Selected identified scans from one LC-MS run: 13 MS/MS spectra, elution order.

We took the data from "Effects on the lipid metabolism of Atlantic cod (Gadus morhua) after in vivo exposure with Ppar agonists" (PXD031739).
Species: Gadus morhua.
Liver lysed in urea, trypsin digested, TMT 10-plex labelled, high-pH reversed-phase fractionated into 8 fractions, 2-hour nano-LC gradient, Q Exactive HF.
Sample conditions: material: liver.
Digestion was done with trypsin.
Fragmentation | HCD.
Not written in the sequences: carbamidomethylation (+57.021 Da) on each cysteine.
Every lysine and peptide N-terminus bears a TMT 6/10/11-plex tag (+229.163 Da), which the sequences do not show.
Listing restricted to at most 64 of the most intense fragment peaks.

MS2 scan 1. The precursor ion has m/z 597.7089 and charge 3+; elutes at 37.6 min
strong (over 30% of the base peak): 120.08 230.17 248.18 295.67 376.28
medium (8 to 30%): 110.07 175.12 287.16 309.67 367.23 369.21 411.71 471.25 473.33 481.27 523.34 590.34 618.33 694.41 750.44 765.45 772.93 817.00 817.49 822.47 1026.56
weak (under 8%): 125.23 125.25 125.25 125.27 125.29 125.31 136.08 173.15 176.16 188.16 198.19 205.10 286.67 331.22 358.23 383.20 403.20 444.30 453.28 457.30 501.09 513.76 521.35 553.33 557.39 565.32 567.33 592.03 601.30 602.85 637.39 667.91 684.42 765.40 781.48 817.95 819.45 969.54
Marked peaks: 376.28 [y1] | 750.44 [y4] | 667.91 [y7^2] | 358.23 [b1] | 457.30 [b2] | 684.42 [b4] | 521.35 [b5^2] | 592.03 [parent-NH3^3] | 136.08 [immonium Y] | 230.17 [whole tag]
Sequence: QVLNKPNYK
How sure: 90%
Competing matches: none

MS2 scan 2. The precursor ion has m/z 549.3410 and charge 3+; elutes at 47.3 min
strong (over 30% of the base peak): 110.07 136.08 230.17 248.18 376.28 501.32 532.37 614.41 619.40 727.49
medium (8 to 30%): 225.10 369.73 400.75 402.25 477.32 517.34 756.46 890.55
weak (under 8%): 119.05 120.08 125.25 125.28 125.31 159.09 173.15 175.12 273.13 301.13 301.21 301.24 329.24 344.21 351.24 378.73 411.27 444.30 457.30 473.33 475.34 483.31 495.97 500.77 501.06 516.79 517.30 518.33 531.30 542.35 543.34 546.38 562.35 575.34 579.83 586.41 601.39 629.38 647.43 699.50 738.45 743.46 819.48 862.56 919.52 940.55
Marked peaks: 376.28 [y1] | 475.34 [y2] | 532.37 [y3] | 619.40 [y4] | 756.46 [y5] | 378.73 [y5^2] | 919.52 [y6] | 301.21 [b1] | 402.25 [b2] | 501.32 [b3] | 614.41 [b4] | 727.49 [b5] | 890.55 [b6] | 601.39 [y4-H2O] | 738.45 [y5-H2O] | 369.73 [y5-H2O^2] | 483.31 [b3-H2O] | 473.33 [a3] | 586.41 [a4] | 699.50 [a5] | 862.56 [a6] | 543.34 [parent-H2O^3] | 225.10 [int. HS] | 273.13 [int. YH-CO] | 301.13 [int. YH] | 110.07 [immonium H] | 136.08 [immonium Y] | 230.17 [whole tag]
Sequence: ATVLLYHSGVK
How sure: 99%
Competing matches: none

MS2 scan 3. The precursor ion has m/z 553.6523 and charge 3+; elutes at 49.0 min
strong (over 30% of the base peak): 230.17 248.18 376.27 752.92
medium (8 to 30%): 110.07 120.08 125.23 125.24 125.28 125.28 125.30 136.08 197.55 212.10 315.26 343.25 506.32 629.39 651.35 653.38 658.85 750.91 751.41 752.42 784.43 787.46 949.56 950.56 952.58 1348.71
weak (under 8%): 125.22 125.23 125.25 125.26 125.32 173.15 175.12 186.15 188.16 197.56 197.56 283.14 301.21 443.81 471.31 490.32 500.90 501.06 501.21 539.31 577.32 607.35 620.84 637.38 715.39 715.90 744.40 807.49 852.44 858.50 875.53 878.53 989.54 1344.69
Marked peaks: 376.27 [y1] | 875.53 [y6] | 577.32 [y8^2] | 658.85 [y9^2] | 343.25 [b1] | 506.32 [b2] | 653.38 [b3] | 784.43 [b4] | 629.39 [y3-NH3] | 787.46 [y5-NH3] | 858.50 [y6-NH3] | 989.54 [y7-NH3] | 315.26 [a1] | 120.08 [immonium F] | 136.08 [immonium Y] | 230.17 [whole tag]
Sequence: IYFMAGTNRK
How sure: 99%
Competing matches: none

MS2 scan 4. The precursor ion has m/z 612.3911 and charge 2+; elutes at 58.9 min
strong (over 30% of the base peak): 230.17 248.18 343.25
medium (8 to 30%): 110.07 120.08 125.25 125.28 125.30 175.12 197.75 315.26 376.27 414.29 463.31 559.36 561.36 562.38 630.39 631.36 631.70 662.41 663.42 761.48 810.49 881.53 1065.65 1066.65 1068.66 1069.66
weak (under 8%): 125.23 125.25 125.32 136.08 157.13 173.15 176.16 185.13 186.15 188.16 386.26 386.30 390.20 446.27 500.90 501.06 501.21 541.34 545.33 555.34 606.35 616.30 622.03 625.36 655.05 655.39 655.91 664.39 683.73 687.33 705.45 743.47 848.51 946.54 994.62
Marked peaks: 376.27 [y1] | 463.31 [y2] | 562.38 [y3] | 663.42 [y4] | 810.49 [y5] | 881.53 [y6] | 343.25 [b1] | 414.29 [b2] | 561.36 [b3] | 662.41 [b4] | 761.48 [b5] | 848.51 [b6] | 315.26 [a1] | 386.30 [a2] | 120.08 [immonium F] | 230.17 [whole tag]
Sequence: LAFTVSK
How sure: 99%
Competing matches: none

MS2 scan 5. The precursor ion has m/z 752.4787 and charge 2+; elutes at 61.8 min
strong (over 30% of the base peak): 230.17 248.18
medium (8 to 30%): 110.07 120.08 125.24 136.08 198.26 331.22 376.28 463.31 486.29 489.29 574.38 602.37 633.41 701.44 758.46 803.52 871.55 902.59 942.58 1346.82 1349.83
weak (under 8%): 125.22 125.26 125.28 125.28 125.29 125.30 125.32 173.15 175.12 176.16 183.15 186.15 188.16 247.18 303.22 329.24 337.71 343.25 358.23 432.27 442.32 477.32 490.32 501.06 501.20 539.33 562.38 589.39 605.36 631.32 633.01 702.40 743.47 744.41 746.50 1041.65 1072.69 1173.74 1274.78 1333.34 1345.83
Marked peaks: 376.28 [y1] | 463.31 [y2] | 562.38 [y3] | 633.41 [y4] | 746.50 [y5] | 803.52 [y6] | 902.59 [y7] | 1072.69 [y9] | 1173.74 [y10] | 331.22 [b1] | 432.27 [b2] | 489.29 [b3] | 602.37 [b4] | 701.44 [b5] | 758.46 [b6] | 871.55 [b7] | 942.58 [b8] | 1041.65 [b9] | 303.22 [a1] | 574.38 [a4] | 743.47 [parent-H2O^2] | 230.17 [whole tag]
Sequence: TTGLVGLAVSK
How sure: 99%
Competing matches: none

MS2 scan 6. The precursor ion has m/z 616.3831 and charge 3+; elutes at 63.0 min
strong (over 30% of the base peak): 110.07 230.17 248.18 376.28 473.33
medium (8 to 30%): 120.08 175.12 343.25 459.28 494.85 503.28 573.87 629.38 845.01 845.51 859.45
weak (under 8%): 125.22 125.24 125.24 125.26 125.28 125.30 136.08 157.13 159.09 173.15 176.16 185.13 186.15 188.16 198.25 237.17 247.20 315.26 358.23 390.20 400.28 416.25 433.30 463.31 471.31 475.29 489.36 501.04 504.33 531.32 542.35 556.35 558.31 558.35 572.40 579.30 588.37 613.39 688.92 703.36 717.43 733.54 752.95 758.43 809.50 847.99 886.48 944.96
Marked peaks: 376.28 [y1] | 733.54 [y2] | 494.85 [y5^2] | 688.92 [y9^2] | 752.95 [y10^2] | 343.25 [b1] | 471.31 [b2] | 542.35 [b3] | 613.39 [b4] | 859.45 [b6] | 315.26 [a1] | 230.17 [whole tag]
Sequence: LQAAMDAALKK
How sure: 99%
Competing matches: none

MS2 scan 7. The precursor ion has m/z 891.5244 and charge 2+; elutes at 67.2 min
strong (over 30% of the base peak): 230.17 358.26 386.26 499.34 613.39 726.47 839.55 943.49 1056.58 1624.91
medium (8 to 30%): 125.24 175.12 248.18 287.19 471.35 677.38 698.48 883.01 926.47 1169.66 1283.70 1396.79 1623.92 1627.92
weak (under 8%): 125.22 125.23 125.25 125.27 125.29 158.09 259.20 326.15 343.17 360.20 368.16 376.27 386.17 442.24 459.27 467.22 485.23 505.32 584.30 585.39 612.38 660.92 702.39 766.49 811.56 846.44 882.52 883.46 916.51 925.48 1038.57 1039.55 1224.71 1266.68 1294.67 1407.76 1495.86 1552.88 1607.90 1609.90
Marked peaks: 175.12 [y1] | 360.20 [y3] | 459.27 [y4] | 702.39 [y7] | 846.44 [y9] | 943.49 [y10] | 1056.58 [y11] | 1169.66 [y12] | 1283.70 [y13] | 1396.79 [y14] | 1495.86 [y15] | 287.19 [b1] | 386.26 [b2] | 499.34 [b3] | 613.39 [b4] | 726.47 [b5] | 839.55 [b6] | 1224.71 [b11] | 158.09 [y1-NH3] | 343.17 [y3-NH3] | 442.24 [y4-NH3] | 925.48 [y10-H2O] | 926.47 [y10-NH3] | 1038.57 [y11-H2O] | 1039.55 [y11-NH3] | 1266.68 [y13-NH3] | 259.20 [a1] | 358.26 [a2] | 471.35 [a3] | 585.39 [a4] | 698.48 [a5] | 811.56 [a6] | 882.52 [parent-H2O^2] | 883.01 [parent-NH3^2] | 386.17 [int. PGSGS] | 485.23 [int. PGSGSV] | 230.17 [whole tag]
Sequence: GVINILPGSGSVVGQR
How sure: 99%
Competing matches: none

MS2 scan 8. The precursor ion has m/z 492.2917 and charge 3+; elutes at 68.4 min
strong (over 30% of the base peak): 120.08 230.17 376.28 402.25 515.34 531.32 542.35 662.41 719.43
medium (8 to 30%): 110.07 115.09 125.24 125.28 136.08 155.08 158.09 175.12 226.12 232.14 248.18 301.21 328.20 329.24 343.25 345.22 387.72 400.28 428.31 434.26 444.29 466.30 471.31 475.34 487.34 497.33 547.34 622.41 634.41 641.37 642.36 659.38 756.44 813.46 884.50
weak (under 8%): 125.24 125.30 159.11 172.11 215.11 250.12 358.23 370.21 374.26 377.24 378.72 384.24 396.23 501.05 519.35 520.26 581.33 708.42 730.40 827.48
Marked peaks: 175.12 [y1] | 232.14 [y2] | 345.22 [y3] | 444.29 [y4] | 531.32 [y5] | 659.38 [y6] | 756.44 [y7] | 378.72 [y7^2] | 813.46 [y8] | 301.21 [b1] | 402.25 [b2] | 515.34 [b3] | 662.41 [b4] | 719.43 [b5] | 158.09 [y1-NH3] | 215.11 [y2-NH3] | 328.20 [y3-NH3] | 641.37 [y6-H2O] | 642.36 [y6-NH3] | 370.21 [y7-NH3^2] | 384.24 [b2-H2O] | 497.33 [b3-H2O] | 374.26 [a2] | 487.34 [a3] | 634.41 [a4] | 155.08 [int. GP] | 226.12 [int. PQ] | 120.08 [immonium F] | 230.17 [whole tag]
Sequence: ATLFGPQSVLGR
How sure: 99%
Competing matches: none

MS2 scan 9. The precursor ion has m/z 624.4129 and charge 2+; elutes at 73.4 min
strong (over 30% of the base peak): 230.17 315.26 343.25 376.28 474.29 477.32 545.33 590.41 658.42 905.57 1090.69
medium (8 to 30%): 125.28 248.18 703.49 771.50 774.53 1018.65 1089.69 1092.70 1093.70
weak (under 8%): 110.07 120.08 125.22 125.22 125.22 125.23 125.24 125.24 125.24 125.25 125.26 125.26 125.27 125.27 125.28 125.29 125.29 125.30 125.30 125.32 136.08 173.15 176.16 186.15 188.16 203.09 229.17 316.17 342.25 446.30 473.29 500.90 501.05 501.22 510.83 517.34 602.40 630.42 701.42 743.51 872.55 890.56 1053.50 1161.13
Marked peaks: 376.28 [y1] | 477.32 [y2] | 590.41 [y3] | 703.49 [y4] | 774.53 [y5] | 905.57 [y6] | 343.25 [b1] | 474.29 [b2] | 545.33 [b3] | 658.42 [b4] | 771.50 [b5] | 872.55 [b6] | 315.26 [a1] | 446.30 [a2] | 517.34 [a3] | 630.42 [a4] | 743.51 [a5] | 203.09 [int. MA] | 316.17 [int. MAL] | 230.17 [whole tag]
Sequence: IMALITK
How sure: 99%
Competing matches: none

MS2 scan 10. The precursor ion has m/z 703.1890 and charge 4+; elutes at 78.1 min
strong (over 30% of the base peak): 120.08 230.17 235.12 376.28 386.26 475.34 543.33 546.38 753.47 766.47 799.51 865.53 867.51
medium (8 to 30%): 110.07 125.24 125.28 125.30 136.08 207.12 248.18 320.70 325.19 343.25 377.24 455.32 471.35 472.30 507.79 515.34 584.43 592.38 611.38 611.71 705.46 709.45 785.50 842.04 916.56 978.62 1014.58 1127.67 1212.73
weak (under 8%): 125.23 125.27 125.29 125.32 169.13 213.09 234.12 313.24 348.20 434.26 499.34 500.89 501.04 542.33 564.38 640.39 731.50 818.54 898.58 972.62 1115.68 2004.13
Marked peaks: 376.28 [y1] | 475.34 [y2] | 546.38 [y3] | 709.45 [y4] | 766.47 [y5] | 865.53 [y6] | 978.62 [y7] | 1115.68 [y8] | 1212.73 [y9] | 785.50 [y10^2] | 842.04 [y11^2] | 898.58 [y12^2] | 343.25 [b1] | 472.30 [b2] | 543.33 [b3] | 640.39 [b4] | 753.47 [b5] | 867.51 [b6] | 1014.58 [b7] | 1127.67 [b8] | 799.51 [b10^2] | 916.56 [b12^2] | 611.38 [b12^3] | 515.34 [a3] | 207.12 [int. PH-CO] | 235.12 [int. PH] | 325.19 [int. PLN] | 348.20 [int. PHI] | 455.32 [int. KP] | 471.35 [int. IK] | 584.43 [int. LIK] | 592.38 [int. KPH] | 705.46 [int. IKPH] | 731.50 [int. FLIK] | 110.07 [immonium H] | 120.08 [immonium F] | 136.08 [immonium Y] | 230.17 [whole tag] | 611.71 [b12^3 isotope]
Sequence: IEAPLNFLIKPHIVGYAVK
How sure: 99%
Competing matches: none

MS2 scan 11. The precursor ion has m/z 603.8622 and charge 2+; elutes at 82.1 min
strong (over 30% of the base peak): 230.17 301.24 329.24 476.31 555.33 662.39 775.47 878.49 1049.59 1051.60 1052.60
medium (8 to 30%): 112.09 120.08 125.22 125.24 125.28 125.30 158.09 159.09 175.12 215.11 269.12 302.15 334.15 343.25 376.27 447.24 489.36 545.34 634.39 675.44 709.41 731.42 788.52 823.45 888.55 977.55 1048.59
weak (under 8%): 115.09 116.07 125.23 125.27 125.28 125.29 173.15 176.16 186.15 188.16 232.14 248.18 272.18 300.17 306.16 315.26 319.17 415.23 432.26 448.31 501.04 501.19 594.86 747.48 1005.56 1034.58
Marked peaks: 175.12 [y1] | 232.14 [y2] | 319.17 [y3] | 432.26 [y4] | 545.34 [y5] | 731.42 [y6] | 878.49 [y7] | 329.24 [b1] | 476.31 [b2] | 662.39 [b3] | 775.47 [b4] | 888.55 [b5] | 158.09 [y1-NH3] | 215.11 [y2-NH3] | 302.15 [y3-NH3] | 415.23 [y4-NH3] | 301.24 [a1] | 448.31 [a2] | 634.39 [a3] | 747.48 [a4] | 594.86 [parent-H2O^2] | 447.24 [int. FWL] | 112.09 [immonium R-NH3] | 120.08 [immonium F] | 159.09 [immonium W] | 230.17 [whole tag]
Sequence: VFWLLSGR
How sure: 99%
Competing matches: none
Likely also present: IPDPGNVTLWLK [z=3] - 376.27 [y1] | 489.36 [y2] | 555.33 [b3] | 675.44 [y3] | 709.41 [b5] | 788.52 [y4] | 823.45 [b6]

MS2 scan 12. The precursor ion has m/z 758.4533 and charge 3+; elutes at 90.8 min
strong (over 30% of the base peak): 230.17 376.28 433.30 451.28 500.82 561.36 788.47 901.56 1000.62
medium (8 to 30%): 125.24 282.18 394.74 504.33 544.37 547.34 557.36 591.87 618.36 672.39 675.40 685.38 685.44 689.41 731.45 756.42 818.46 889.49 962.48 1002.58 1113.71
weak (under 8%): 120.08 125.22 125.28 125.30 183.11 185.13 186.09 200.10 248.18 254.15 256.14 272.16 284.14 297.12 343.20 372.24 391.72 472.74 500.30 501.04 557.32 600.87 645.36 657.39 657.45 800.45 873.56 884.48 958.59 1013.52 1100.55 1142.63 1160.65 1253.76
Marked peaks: 376.28 [y1] | 433.30 [y2] | 504.33 [y3] | 561.36 [y4] | 689.41 [y5] | 818.46 [y6] | 889.49 [y7] | 1002.58 [y8] | 1160.65 [y10] | 618.36 [b4] | 731.45 [b5] | 788.47 [b6] | 901.56 [b7] | 1000.62 [b8] | 1113.71 [b9] | 672.39 [y5-NH3] | 800.45 [y6-H2O] | 1142.63 [y10-H2O] | 1253.76 [b11-H2O] | 873.56 [a7] | 185.13 [int. AL] | 186.09 [int. QG] | 254.15 [int. TLG-H2O] | 272.16 [int. TLG] | 343.20 [int. SALA] | 230.17 [whole tag]
Sequence: SLSTLGLVISALAEQGAGK
How sure: 99%
Competing matches: none

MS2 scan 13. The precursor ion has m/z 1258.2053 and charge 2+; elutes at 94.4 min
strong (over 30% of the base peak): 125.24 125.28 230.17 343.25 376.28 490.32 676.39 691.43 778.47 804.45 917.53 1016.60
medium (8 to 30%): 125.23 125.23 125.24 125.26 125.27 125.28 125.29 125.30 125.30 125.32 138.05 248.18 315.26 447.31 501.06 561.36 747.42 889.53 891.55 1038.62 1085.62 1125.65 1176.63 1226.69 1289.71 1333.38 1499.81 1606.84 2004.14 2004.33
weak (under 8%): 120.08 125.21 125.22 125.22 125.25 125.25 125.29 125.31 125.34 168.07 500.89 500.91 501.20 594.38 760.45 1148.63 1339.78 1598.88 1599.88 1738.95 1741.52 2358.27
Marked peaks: 376.28 [y1] | 447.31 [y2] | 594.38 [y3] | 691.43 [y4] | 778.47 [y5] | 891.55 [y6] | 1038.62 [y7] | 1125.65 [y8] | 1226.69 [y9] | 1339.78 [y10] | 1499.81 [y11] | 1598.88 [y12] | 343.25 [b1] | 490.32 [b2] | 561.36 [b3] | 676.39 [b4] | 747.42 [b5] | 804.45 [b6] | 917.53 [b7] | 1016.60 [b8] | 1176.63 [b9] | 1289.71 [b10] | 760.45 [y5-H2O] | 1606.84 [b13-H2O] | 315.26 [a1] | 889.53 [a7] | 1148.63 [a9] | 120.08 [immonium F] | 230.17 [whole tag] | 1599.88 [y12 isotope]
Sequence: LFADAGLVCITSFISPFAK
How sure: 99%
Competing matches: none